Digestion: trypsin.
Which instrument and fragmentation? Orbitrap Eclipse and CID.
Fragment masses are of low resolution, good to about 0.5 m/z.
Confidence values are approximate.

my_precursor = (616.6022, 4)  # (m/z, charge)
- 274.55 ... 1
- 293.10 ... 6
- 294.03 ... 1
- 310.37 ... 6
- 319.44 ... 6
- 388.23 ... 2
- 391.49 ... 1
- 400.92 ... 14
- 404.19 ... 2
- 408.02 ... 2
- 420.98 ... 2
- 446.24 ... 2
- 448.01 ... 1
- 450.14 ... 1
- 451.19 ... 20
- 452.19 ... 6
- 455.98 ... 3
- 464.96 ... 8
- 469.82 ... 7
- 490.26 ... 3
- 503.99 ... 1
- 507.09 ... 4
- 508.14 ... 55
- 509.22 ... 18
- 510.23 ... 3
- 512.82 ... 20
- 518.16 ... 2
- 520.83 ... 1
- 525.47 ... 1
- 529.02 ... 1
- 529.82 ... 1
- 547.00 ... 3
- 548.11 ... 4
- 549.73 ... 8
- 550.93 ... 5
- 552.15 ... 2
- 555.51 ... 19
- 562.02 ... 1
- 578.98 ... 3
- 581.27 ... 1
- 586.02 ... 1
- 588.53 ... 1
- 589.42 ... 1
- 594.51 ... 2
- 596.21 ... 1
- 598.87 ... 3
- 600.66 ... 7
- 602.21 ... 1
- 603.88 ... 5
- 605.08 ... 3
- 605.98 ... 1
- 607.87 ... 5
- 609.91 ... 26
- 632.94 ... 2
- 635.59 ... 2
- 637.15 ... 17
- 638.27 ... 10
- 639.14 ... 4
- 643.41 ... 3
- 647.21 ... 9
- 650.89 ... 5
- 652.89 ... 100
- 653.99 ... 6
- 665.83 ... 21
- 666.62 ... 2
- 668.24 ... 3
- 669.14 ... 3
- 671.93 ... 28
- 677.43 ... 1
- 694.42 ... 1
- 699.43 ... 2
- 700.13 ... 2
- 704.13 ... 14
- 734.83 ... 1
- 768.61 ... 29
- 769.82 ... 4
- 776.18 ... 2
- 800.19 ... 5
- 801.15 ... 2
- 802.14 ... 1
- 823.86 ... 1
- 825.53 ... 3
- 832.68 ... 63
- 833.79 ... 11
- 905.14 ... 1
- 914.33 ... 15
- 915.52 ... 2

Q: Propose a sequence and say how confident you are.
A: [+304.2071]-K[+304.2071]LELENAEQYEGK[+304.2071]
Confidence in the match: 99%

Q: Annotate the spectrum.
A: b9++ 832.68, y2 508.14, b8++ 768.61, y1 451.19, y2 iso1 509.22, y3 637.15, b10++ 914.33, b7++ 704.13, y4++ 400.92, y1 iso1 452.19, y4 800.19, b6++ 668.24, y4 iso1 801.15